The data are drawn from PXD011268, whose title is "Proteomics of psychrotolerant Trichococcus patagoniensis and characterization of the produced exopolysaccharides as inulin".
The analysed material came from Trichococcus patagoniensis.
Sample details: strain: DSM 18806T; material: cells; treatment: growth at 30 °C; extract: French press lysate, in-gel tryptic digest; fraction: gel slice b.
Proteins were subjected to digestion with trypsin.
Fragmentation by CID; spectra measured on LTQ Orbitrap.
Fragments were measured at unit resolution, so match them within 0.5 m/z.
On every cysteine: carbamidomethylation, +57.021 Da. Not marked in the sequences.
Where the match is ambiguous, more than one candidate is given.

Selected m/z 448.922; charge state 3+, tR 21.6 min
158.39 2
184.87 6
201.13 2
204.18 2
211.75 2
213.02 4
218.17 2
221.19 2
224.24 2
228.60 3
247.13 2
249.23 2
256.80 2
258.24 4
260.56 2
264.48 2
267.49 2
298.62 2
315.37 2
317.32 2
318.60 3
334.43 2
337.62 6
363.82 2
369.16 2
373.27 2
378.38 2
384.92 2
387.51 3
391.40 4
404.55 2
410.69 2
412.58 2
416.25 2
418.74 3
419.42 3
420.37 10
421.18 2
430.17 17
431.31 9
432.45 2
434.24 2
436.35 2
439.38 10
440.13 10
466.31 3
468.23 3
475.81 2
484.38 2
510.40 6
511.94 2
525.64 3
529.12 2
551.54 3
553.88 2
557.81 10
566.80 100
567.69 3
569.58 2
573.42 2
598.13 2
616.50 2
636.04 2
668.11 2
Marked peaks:
213.02,b2+
440.13,b4+
557.81,y10-H2O++
566.80,y10++
Ranked matches: {"LVINSLGKTEDR": "very likely, 90%"}
Modified residues: none
Molecular formula: C57H101N17O20
Calculated monoisotopic mass: 1343.7409 Da
Observed mass: 1343.744 Da